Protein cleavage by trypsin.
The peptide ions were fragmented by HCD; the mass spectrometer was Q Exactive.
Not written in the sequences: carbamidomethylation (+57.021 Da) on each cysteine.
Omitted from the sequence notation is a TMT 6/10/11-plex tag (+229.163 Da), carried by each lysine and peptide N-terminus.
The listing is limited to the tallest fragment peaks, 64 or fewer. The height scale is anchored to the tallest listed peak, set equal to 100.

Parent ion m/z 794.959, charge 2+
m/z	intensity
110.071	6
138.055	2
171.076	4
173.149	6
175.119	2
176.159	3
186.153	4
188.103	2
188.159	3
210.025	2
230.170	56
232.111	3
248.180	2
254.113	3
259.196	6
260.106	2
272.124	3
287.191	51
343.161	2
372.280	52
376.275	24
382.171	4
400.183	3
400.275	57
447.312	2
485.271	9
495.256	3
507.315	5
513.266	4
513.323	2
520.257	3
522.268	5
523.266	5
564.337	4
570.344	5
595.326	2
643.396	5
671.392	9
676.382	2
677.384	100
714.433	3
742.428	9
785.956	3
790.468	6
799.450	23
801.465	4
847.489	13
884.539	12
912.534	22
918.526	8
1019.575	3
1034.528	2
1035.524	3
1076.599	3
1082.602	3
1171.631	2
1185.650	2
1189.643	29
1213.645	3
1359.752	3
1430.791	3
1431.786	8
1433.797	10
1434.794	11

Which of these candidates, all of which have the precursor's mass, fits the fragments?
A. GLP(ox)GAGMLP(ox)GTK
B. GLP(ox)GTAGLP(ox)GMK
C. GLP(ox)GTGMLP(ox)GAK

GLP(ox)GTAGLP(ox)GMK, labeled B. Compare the matched b and y ions: 10 for A, 21 for B and 13 for C.

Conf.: 90%
Assignments: y1 +K at 376.28; y2 +M at 507.32; y3 +G at 564.34; y4 +P(ox) at 677.38; y5 +L at 790.47; y6 +G at 847.49; y7 +A at 918.53; y8 +T at 1019.58; y9 +G at 1076.60; y10 +P(ox) at 1189.64; y10²⁺ at 595.33; b1 +G at 287.19; b2 +L at 400.28; b3 +P(ox) at 513.32; b4 +G at 570.34; b5 +T at 671.39; b6 +A at 742.43; b7 +G at 799.45; b8 +L at 912.53; b10 +P(ox)G at 1082.60; b11 +M at 1213.65; y10-H2O at 1171.63; a1 at 259.20; a2 at 372.28; a5 at 643.40; a6 at 714.43; a8 at 884.54; a11 at 1185.65; p-H2O²⁺ at 785.96; internal P(ox)G at 171.08; internal P(ox)GT-H2O at 254.11; internal P(ox)GT at 272.12; internal P(ox)GTA at 343.16; internal P(ox)GTAG at 400.18; internal P(ox)GTAGL at 513.27; tag ion at 230.17